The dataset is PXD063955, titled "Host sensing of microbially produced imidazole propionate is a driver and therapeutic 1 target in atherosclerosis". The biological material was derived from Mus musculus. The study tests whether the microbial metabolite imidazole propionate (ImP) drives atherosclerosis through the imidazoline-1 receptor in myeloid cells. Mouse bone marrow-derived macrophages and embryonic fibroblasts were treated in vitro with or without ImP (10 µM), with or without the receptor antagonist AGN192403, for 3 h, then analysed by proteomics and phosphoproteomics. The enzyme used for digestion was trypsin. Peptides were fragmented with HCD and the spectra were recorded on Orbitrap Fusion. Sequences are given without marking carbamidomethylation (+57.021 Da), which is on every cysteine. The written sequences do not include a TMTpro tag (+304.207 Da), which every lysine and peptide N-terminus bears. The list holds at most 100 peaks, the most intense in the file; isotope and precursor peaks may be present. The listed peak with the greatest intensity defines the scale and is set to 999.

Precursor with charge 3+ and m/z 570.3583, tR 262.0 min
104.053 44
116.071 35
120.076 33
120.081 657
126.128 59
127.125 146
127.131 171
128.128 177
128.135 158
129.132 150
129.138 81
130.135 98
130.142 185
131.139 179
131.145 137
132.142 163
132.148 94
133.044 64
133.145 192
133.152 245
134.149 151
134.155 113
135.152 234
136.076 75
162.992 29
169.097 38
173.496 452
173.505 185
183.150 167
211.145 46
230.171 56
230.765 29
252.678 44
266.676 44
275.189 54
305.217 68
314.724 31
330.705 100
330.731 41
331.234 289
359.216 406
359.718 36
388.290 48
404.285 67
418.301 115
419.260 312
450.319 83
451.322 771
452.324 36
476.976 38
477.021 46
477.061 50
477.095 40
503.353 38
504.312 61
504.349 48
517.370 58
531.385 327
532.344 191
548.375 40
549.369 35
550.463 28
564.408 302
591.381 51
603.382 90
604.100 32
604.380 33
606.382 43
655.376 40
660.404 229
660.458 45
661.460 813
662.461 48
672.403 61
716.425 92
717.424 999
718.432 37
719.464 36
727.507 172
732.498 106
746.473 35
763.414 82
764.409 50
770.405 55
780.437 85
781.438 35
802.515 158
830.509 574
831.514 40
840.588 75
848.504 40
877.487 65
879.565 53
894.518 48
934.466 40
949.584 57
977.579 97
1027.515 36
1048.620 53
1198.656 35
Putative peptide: NIQGLFAPLK (99%)
PTMs: only the fixed ones
Elemental formula: C68[13C]14H135N15[15N]4O19
Monoisotopic mass: 1708.0533 Da
Matched intensity: 68%
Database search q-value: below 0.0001
Order taken from the database: none
Matched peaks: 120.081 is F immonium | 126.128 is reporter ion | 127.125 is reporter ion | 127.131 is reporter ion | 128.128 is reporter ion | 128.135 is reporter ion | 129.132 is reporter ion | 129.138 is reporter ion | 130.135 is reporter ion | 130.142 is reporter ion | 131.139 is reporter ion | 131.145 is reporter ion | 132.142 is reporter ion | 132.148 is reporter ion | 133.145 is reporter ion | 133.152 is reporter ion | 134.149 is reporter ion | 134.155 is reporter ion | 135.152 is reporter ion | 169.097 is int. AP | 183.150 is int. PL-CO | 211.145 is int. PL | 305.217 is tag ion | 331.234 is y3 2+ | 419.260 is b1 | 451.322 is y1 | 452.324 is y1 isotope | 504.349 is a2 | 532.344 is b2 | 564.408 is y2 | 660.404 is b3 | 661.460 is y3 | 662.461 is y3 isotope | 717.424 is b4 | 718.432 is b4 isotope | 732.498 is y4 | 802.515 is a5 | 830.509 is b5 | 831.514 is b5 isotope | 879.565 is y5 | 949.584 is a6 | 977.579 is b6 | 1048.620 is b7